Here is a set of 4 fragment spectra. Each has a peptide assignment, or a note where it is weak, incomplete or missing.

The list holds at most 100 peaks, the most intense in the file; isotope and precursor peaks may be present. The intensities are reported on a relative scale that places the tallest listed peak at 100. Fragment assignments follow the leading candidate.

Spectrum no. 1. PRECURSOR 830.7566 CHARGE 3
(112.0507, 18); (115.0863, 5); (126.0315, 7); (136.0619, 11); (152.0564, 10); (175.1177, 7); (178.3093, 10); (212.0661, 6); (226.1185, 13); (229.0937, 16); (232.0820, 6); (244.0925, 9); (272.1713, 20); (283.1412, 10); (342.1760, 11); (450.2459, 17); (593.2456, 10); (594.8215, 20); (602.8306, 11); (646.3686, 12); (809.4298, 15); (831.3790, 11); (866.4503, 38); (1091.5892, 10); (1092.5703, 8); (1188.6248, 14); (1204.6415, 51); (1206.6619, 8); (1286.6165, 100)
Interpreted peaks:
175.1177  y1 +R
272.1713  y2 +P
593.2456  y5 +PGS[Phospho]
1286.6165  y12
450.2459  b5
646.3686  b7 +PV
809.4298  b8 +Y
866.4503  b9 +G
1204.6415  b12 +PQL
602.8306  b12^2
1091.5892  y11-H3PO4
1188.6248  y12-H3PO4
594.8215  y12-H3PO4^2
226.1185  PQ internal
283.1412  GPQ internal
Candidate sequences:
1. HGGVVPVYGPQLPPAVSQ[Deamidated]LPGS[Phospho]PR - strong
Monoisotopic mass: 2489.2468 Da | Intensity explained: 72% | Backbone bonds with an ion: 8 of 23 | From protein: Aspartate carbamoyltransferase (A0A913WYG0) | Location: 1709-1732 | Species: Exaiptasia diaphana | Residues the ladder does not order: H1-V5, P6-V7, P10-L12, P13-L19, P20-S22

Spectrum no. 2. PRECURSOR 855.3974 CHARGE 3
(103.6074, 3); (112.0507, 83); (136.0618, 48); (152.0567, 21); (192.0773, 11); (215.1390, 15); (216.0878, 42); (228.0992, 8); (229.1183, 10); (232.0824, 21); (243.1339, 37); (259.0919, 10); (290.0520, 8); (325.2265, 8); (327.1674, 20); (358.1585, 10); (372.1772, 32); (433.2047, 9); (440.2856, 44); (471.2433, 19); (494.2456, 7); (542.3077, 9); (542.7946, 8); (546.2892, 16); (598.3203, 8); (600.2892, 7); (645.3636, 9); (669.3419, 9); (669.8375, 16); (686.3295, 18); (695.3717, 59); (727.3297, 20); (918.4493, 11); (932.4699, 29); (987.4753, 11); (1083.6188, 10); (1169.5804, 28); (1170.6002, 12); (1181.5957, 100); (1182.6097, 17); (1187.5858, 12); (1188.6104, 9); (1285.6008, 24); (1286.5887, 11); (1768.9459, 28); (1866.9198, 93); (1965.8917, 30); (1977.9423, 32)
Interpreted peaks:
440.2856  y4
987.4753  y9
494.2456  y9^2
1181.5957  y11 +PP
243.1339  b2 +LE
372.1772  b3 +E
471.2433  b4 +V
600.2892  b5 +E
1083.6188  y11-H3PO4
542.3077  y11-H3PO4^2
1866.9198  y17-H3PO4
1285.6008  b11-H3PO4
215.1390  a2
358.1585  EEV internal
Candidate sequences:
1. LEEVEPVKT[Phospho]PT[Phospho]PPPPSVS[Phospho]PPVK - moderate
2. LEEVEPVKT[Phospho]PT[Phospho]PPPPS[Phospho]VSPPVK - very weak
The peaks do not settle the modification site.
From protein: Eukaryotic translation initiation factor 4 gamma 2 (A0A913Y3F8) | Location: 278-299 | Species: Exaiptasia diaphana

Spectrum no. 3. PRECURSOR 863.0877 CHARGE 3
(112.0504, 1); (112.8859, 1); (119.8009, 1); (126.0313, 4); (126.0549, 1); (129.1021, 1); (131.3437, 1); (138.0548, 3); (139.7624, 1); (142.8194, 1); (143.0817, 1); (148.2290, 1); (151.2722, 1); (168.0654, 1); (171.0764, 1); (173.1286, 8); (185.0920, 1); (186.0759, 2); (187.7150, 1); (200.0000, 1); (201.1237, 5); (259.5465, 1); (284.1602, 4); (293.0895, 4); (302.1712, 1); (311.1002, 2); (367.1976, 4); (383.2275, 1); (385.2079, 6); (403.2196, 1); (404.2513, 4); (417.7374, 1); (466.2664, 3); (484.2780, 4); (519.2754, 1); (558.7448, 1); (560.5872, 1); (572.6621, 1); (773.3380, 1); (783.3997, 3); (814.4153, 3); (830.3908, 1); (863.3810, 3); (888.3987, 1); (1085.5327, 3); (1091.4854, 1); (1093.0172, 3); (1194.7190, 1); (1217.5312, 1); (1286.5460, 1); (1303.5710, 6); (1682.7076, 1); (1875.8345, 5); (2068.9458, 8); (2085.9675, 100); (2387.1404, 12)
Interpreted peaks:
404.2513  y4
519.2754  y5 +N[Deamidated]
1091.4854  y10
1303.5710  y12 +PD
830.3908  y15^2 +NNK
1875.8345  y17 +TD
2085.9675  y19 +PL
1093.0172  y20^2 +V
2387.1404  y22 +TT
201.1237  b2 +TV
302.1712  b3 +T
403.2196  b4 +T
129.1021  y1-H2O
1286.5460  y12-NH3
284.1602  b3-H2O
385.2079  b4-H2O
484.2780  b5-H2O
173.1286  a2
Candidate sequences:
1. TVTTVPLTDNNKPDNDTQNN[Deamidated]GSLK - weak
2. TVTTVPLTDNNKPDN[Deamidated]DTQNNGSLK - very weak
3. TVTTVPLTDNNKPDNDTQN[Deamidated]NGSLK - very weak
4. TVTTVPLTDNNKPDNDTQ[Deamidated]NNGSLK - very weak
The peaks do not settle the modification site.

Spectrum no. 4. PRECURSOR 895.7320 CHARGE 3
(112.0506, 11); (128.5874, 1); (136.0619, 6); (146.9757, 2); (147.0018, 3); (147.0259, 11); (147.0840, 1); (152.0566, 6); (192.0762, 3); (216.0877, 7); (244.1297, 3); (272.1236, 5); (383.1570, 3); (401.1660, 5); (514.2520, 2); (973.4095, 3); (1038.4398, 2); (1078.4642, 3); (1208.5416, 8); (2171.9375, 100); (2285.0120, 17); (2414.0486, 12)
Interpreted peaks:
973.4095  y15^2
2171.9375  y17 +PE
2285.0120  y18 +L
2414.0486  y19 +E
272.1236  b3 +N[Deamidated]GV
401.1660  b4 +E
514.2520  b5 +L
383.1570  b4-H2O
244.1297  a3
Candidate sequences:
1. N[Deamidated]GVELPEIDRDDNYDFNFQNNR - weak

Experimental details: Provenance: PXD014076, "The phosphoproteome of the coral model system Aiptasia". Organism of origin: Exaiptasia diaphana. The proteins were cleaved with trypsin. The software merged each recognised isotope cluster into one peak at charge 1.